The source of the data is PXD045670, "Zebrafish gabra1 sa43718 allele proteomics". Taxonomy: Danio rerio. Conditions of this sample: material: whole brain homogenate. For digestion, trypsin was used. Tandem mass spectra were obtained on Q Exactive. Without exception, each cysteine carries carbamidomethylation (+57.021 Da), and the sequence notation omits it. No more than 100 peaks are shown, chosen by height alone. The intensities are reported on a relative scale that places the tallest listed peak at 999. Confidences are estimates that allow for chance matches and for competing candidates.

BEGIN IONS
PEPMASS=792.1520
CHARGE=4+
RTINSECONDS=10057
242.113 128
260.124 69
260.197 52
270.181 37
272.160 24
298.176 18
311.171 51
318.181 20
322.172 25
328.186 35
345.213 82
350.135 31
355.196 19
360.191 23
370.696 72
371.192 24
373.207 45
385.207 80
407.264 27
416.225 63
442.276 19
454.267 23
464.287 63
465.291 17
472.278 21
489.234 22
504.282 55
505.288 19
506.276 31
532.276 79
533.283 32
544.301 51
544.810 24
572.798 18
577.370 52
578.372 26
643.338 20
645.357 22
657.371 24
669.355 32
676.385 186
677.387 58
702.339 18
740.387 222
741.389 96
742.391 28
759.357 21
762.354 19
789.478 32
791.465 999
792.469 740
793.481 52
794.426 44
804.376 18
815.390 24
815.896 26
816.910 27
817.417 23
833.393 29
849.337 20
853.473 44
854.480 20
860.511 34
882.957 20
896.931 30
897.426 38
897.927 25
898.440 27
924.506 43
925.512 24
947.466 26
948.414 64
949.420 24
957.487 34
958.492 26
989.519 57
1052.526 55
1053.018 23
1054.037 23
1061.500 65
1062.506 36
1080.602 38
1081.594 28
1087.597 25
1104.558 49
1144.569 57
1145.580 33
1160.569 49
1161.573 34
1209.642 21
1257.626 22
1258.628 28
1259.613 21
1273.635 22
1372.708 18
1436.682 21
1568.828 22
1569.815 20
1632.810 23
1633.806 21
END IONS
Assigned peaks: 740.387 [y6]; 676.385 [y6-64]; 242.113 [b3-18]; 741.389 [y6 iso1]; 345.213 [a4]; 370.696 [y6^2+]; 260.124 [b3]; 677.387 [y6-64 iso1]; 1160.569 [y21-18^2+]; 373.207 [b4]; 853.473 [y7]; 924.506 [y8]; 270.181 [int GIV]; 328.186 [int VLD]; 860.511 [y8-64]; 350.135 [int YEG]; 506.276 [y4]; 742.391 [y6 iso2]; 816.910 [y14^2+]; 322.172 [y5^2+]; 272.160 [int TGI]; 925.512 [y8 iso1]; 360.191 [int PVY]; 817.417 [y14^2+ iso1]; 454.267 [b5-18]; 1632.810 [y14]; 489.234 [int PVYE]; 1568.828 [y14-64]; 1273.635 [y11]; 1436.682 [y12]; 1209.642 [y11-64]; 1633.806 [y14 iso1]; 472.278 [b5]; 643.338 [y5]; 854.480 [y7 iso1]; 442.276 [y4-64]; 355.196 [b4-18]; 572.798 [y10^2+]
Call: TTGIVLDAGDGVTHN[Ammonia-loss]VPVYEGYALPHAIM[Oxidation]R (very low, 35%) / another sequence or form (medium, 65%)
Neutral mass: 3164.579 Da